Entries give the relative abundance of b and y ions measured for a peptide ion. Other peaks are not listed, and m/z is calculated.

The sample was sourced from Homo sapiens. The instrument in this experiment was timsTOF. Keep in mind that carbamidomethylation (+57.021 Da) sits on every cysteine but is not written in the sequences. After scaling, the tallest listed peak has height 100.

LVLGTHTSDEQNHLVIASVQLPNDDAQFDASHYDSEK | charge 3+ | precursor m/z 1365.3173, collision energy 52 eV
363.187/100 y3
641.278/50 y5
822.921/96 b15++
879.463/32 b16++
914.981/66 b17++
936.406/56 y8
1128.603/81 b21++
1275.093/73 y23++
1291.664/50 b24++

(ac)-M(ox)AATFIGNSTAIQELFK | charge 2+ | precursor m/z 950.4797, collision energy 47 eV
261.090/100 b2
332.127/74 b3
407.265/59 y3
433.175/83 b4
536.308/83 y4
580.244/69 b5
664.366/54 y5
693.328/95 b6
750.349/62 b7
777.451/82 y6
848.488/61 y7
864.392/56 b8
949.535/59 y8
1036.567/83 y9
1150.610/62 y10
1207.632/72 y11
1320.716/46 y12

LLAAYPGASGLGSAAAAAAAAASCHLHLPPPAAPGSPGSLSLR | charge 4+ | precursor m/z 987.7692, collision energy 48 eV
298.213/57 b3
369.250/100 b4
532.313/72 b5
653.859/50 y14++
702.386/53 y15++
757.424/18 b8
827.457/33 y17++
844.456/41 b9
873.479/50 y9
901.478/56 b10
970.532/81 y10
1014.562/46 b11
1111.579/44 y22++
1112.606/53 y12
1182.616/85 y24++
1209.659/14 y13
1289.171/25 y27++
1306.711/39 y14
1324.690/62 y28++
1403.764/21 y15

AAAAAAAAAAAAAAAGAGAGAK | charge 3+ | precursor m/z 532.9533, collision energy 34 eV
214.119/70 b3
275.171/32 y3
285.156/19 b4
346.208/30 y4
356.193/34 b5
403.230/15 y5
427.230/32 b6
474.267/42 y6
498.267/67 b7
531.289/100 y7
569.304/32 b8
602.326/34 y8
640.341/54 b9
673.363/32 y9
711.378/61 b10
744.400/31 y10
782.416/70 b11
815.437/31 y11
886.474/25 y12
1028.548/30 y14
1099.585/14 y15

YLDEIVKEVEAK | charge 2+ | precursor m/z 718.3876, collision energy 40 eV
277.155/72 b2
347.193/66 y3
392.182/54 b3
446.261/69 y4
521.224/52 b4
575.304/97 y5
634.308/66 b5
703.398/61 y6
733.377/87 b6
802.467/100 y7
915.551/78 y8
990.514/27 b8
1044.594/86 y9
1159.620/71 y10

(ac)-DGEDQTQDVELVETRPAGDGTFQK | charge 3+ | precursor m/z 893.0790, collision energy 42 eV
422.240/62 y3
538.778/29 y10++
580.309/73 y5
589.302/68 y11++
653.823/100 y12++
695.336/50 y6
703.357/56 y13++
752.357/65 y7
759.899/56 y14++
824.420/62 y15++
879.395/39 b15++
920.447/63 y9
1030.396/8 b9
1076.548/40 y10
1128.499/41 b21++
1159.439/14 b10
1272.523/24 b11
1306.639/35 y12
1371.591/18 b12

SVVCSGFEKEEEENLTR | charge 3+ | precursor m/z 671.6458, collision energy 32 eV
276.167/48 y2
286.176/53 b3
389.251/41 y3
503.294/28 y4
533.239/36 b5
574.283/39 y9++
626.779/43 b11++
632.336/46 y5
638.804/47 y10++
712.339/42 y11++
740.849/64 y12++
761.379/24 y6
784.365/91 y13++
864.381/100 y14++
866.371/22 b8
890.421/30 y7
913.915/72 y15++
963.449/41 y16++
1019.464/36 y8
1147.559/32 y9
1276.602/35 y10